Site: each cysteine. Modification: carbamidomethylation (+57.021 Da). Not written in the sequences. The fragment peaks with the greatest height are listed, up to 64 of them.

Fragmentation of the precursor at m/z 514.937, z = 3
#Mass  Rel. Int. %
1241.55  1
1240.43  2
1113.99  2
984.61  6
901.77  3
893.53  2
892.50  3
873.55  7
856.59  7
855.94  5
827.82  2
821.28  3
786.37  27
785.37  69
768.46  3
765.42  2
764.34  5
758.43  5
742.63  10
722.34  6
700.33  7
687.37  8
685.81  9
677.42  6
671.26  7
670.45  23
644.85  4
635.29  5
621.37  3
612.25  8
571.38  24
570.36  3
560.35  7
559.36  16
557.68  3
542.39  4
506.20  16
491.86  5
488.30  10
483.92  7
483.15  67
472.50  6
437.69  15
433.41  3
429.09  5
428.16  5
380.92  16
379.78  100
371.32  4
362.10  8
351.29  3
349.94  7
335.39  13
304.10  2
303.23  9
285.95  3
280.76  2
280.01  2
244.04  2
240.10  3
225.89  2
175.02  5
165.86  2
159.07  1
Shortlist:
  REE(+14.02)AAVDAQQQKR 0.45
  RE(+14.02)EAAVDAQQQKR 0.40
  R(+14.02)EEAAVDAQQQKR 0.05
Same sequence; the site is what is uncertain.
Organism: Homo sapiens
Observed mass: 1541.789 Da
Fragment ions, taking the likeliest candidate:
379.78,y6^2
785.37,b7
786.37,b7+i
571.38,b5
670.45,b6
559.36,y4
437.69,y7^2
335.39,y5-H2O^2 or b6^2
303.23,y2
612.25,b11-H2O^2 or b11-NH3^2
687.37,y5
671.26,b6+i
873.55,y7
560.35,y4+i
984.61,b9
758.43,y6
542.39,y4-NH3

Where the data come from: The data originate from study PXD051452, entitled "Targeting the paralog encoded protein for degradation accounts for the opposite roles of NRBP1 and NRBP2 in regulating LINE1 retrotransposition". Sample source (organism): Homo sapiens. The sample: strain: MCF-7; material: cells; extract: immunoprecipitate, in-gel trypsin digest. Enzymatic digestion was performed using trypsin. Fragment tolerance: 0.5 m/z.